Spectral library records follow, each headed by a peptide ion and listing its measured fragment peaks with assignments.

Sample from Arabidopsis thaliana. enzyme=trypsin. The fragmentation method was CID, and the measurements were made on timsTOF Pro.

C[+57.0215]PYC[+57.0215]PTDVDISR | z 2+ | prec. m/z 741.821
[1482.658] 1000 [precursor]
[1483.714] 742
[902.470] 499 [y8]
[1221.591] 320
[581.191] 184 [b4]
[421.157] 123 [b3]
[733.880] 111
[1321.649] 103
[1480.713] 96
[732.839] 85
[1062.504] 79 [y9]
[902.499] 73
[553.207] 67
[703.317] 67
[375.236] 66 [y3]
[567.785] 61
[743.927] 59
[896.430] 56
[517.246] 51
[884.456] 50 [y8-H2O]
[532.257] 46
[662.827] 46
[448.231] 44
[1033.494] 38
[690.858] 38
[589.336] 38 [y5]
[1061.547] 37
[350.178] 37
[564.165] 36
[733.329] 35 [precursor-NH3²⁺]
[505.293] 34
[421.212] 34
[612.292] 33
[536.181] 31
[683.338] 31
[682.335] 31
[806.431] 30
[235.148] 30
[473.151] 29
[428.218] 28
[567.764] 28
[397.161] 28
[1221.598] 28
[258.114] 28
[1036.495] 27
[626.873] 26
[661.806] 26 [y11²⁺]
[564.180] 25
[393.175] 25
[734.410] 25
[433.227] 25
[584.302] 25
[614.326] 25
[523.298] 24
[324.107] 24
[732.797] 24
[452.739] 23
[490.270] 23 [y4]
[720.351] 23
[921.507] 23
[994.456] 22
[594.796] 22
[802.390] 22
[902.544] 22
Probability correct: 0.99